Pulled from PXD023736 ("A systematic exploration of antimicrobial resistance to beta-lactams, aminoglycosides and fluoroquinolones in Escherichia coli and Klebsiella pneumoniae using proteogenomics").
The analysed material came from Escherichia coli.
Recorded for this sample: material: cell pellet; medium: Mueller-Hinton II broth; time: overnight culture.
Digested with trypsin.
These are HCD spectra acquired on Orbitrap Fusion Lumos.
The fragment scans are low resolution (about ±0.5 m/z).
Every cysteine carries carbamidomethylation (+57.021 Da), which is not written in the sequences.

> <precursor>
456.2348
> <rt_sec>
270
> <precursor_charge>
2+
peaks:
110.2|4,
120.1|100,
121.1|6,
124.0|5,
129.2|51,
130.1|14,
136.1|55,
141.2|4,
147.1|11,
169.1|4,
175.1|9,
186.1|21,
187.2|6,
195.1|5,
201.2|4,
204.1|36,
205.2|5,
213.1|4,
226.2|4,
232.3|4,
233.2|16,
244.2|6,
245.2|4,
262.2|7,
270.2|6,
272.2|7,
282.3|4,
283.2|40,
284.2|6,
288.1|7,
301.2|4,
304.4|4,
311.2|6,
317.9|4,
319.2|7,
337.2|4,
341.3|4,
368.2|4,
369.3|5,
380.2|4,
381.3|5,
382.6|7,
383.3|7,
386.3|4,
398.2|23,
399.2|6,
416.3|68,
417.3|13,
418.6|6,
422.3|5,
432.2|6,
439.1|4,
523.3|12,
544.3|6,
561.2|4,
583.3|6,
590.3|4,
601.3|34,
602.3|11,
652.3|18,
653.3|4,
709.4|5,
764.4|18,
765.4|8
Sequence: FYGKPDGK, probability 0.99
Theoretical neutral mass: 910.4549 Da
Share of listed intensity explained: 53%
Bonds covered: 7 of 7
From protein: Periplasmic nitrate reductase (napA, Q8XE47)
Taxon: Escherichia coli
Neutral mass: 910.455 Da
Peaks accounted for: [(129.2, "y1-H2O"), (136.1, "Imm-Y"), (147.1, "y1"), (186.1, "y2-H2O"), (204.1, "y2"), (283.2, "a2"), (311.2, "b2"), (319.2, "y3"), (368.2, "b3"), (398.2, "y4-H2O"), (416.3, "y4"), (417.3, "y4 M+1"), (544.3, "y5"), (583.3, "y6-H2O"), (601.3, "y6"), (602.3, "y6 M+1"), (764.4, "y7"), (765.4, "b7")]